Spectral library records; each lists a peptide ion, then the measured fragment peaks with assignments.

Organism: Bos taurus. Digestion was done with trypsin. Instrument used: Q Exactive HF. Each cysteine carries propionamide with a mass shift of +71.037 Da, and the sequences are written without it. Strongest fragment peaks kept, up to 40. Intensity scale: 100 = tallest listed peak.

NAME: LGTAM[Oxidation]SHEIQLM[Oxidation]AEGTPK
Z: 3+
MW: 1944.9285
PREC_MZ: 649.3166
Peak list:
	(136.076, 7.2)
	(143.118, 5.3) = a2
	(146.601, 4.1)
	(147.113, 11.9) = y1
	(171.113, 11.9) = b2
	(175.120, 4.6)
	(226.156, 6.1) = y2-H2O
	(244.165, 25.6) = y2
	(318.376, 4.0)
	(322.139, 4.7)
	(380.329, 4.1)
	(384.218, 5.3)
	(385.255, 100.0)
	(413.182, 9.4) = b8-H2O 2+
	(422.186, 6.6) = b8 2+
	(487.241, 6.4) = y9-NH3 2+
	(502.240, 5.5)
	(533.750, 5.5) = b10-H2O 2+
	(571.288, 5.2)
	(577.278, 5.3)
	(586.044, 5.9)
	(602.314, 19.3) = y6
	(622.292, 5.0)
	(640.838, 4.3)
	(685.352, 7.5) = y7-CH4SO
	(742.320, 4.5)
	(749.350, 14.6) = y7
	(798.436, 8.9) = y8-CH4SO
	(806.398, 7.5)
	(837.899, 5.3) = y15 2+
	(856.416, 6.4)
	(862.432, 11.9) = y8
	(884.927, 6.1)
	(885.433, 8.0)
	(908.428, 5.9)
	(910.392, 5.1)
	(916.916, 10.8)
	(926.478, 5.1)
	(938.419, 4.9)
	(1070.518, 6.1)
ID confidence: confident, 99%

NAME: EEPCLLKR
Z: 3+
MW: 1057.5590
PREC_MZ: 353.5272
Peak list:
	(77.477, 8.6)
	(84.045, 62.5) = imm E-H2O
	(84.081, 25.8) = imm K-NH3
	(86.097, 86.6) = imm L/I
	(102.055, 20.8) = a1
	(110.071, 12.0)
	(115.087, 11.2)
	(120.081, 23.1)
	(129.066, 21.4)
	(129.102, 36.0)
	(147.113, 15.2)
	(167.081, 18.7)
	(173.127, 20.8)
	(175.118, 36.3) = y1
	(180.100, 14.6)
	(195.077, 40.3)
	(196.094, 32.8)
	(199.181, 8.8)
	(212.958, 13.5)
	(212.978, 16.6)
	(213.087, 18.3)
	(231.098, 11.0) = a2
	(239.150, 21.1)
	(241.082, 21.8) = b2-H2O
	(244.111, 21.5)
	(267.498, 38.5) = y6 3+
	(272.105, 10.1)
	(276.164, 11.2)
	(303.213, 14.4) = y2
	(331.117, 13.6)
	(395.733, 9.9)
	(400.743, 100.0) = y6 2+
	(406.618, 9.6)
	(416.298, 18.7) = y3
	(504.275, 10.2)
	(505.281, 14.8)
	(522.707, 9.0)
	(529.383, 18.5) = y4
	(703.430, 20.1) = y5
ID confidence: confident, 99%